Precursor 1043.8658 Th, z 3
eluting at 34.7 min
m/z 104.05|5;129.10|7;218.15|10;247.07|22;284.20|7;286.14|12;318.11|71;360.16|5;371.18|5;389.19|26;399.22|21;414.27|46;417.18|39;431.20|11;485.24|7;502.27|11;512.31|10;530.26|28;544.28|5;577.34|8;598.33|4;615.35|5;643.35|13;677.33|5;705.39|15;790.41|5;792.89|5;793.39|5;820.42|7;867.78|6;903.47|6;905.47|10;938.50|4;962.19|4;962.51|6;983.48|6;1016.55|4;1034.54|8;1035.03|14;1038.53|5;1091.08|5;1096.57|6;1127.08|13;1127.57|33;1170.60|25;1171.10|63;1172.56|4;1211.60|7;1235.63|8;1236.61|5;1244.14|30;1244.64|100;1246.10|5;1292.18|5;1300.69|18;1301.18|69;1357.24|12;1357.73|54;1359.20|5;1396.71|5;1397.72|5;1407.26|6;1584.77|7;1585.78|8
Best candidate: MDAVLLFSGQGAQKVGMGKDLYDQYPVAK
Probability: 99%
Formula: C140H221N35O42S2
Theoretical neutral mass: 3128.5675 Da
Cleavages seen: 17 of 28
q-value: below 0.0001
Protein: Malonyl CoA-acyl carrier protein transacylase (Amuc_1507, B2UL55)
Position in protein: 1-29
Protein's organism: Akkermansia muciniphila
Measured neutral mass: 3128.576 Da
Peak assignments:
m/z 104.05|5 imm M;129.10|7 y1-18;218.15|10 y2;247.07|22 b2;284.20|7 internal-AVL;286.14|12 internal-DAV;318.11|71 b3;360.16|5 unassigned;371.18|5 unassigned;389.19|26 a4;399.22|21 internal-DAVL;414.27|46 y4;417.18|39 b4;431.20|11 unassigned;485.24|7 unassigned;502.27|11 a5;512.31|10 unassigned;530.26|28 b5;544.28|5 unassigned;577.34|8 y5;598.33|4 unassigned;615.35|5 a6;643.35|13 b6;677.33|5 unassigned;705.39|15 y6;790.41|5 b7;792.89|5 y14^2+;793.39|5 y14^2+ 13C;820.42|7 y7;867.78|6 unassigned;903.47|6 unassigned;905.47|10 unassigned;938.50|4 unassigned;962.19|4 unassigned;962.51|6 unassigned;983.48|6 y8;1016.55|4 unassigned;1034.54|8 y19^2+;1035.03|14 y19^2+ 13C;1038.53|5 unassigned;1091.08|5 unassigned;1096.57|6 y9;1127.08|13 unassigned;1127.57|33 unassigned;1170.60|25 unassigned;1171.10|63 unassigned;1172.56|4 unassigned;1211.60|7 y10;1235.63|8 unassigned;1236.61|5 unassigned;1244.14|30 unassigned;1244.64|100 unassigned;1246.10|5 unassigned;1292.18|5 unassigned;1300.69|18 unassigned;1301.18|69 unassigned;1357.24|12 unassigned;1357.73|54 unassigned;1359.20|5 unassigned;1396.71|5 y12;1397.72|5 y12 13C;1407.26|6 unassigned;1584.77|7 y14;1585.78|8 y14 13C

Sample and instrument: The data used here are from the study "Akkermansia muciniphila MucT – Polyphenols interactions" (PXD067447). Sample species: Akkermansia muciniphila ATCC BAA-835. Recorded for this sample: strain: MucT (ATCC BAA-835); material: cells; medium: basal medium; treatment: vehicle control; time: 21 h. Protein cleavage by trypsin. Note that the data were acquired on Orbitrap Exploris 480 with HCD fragmentation.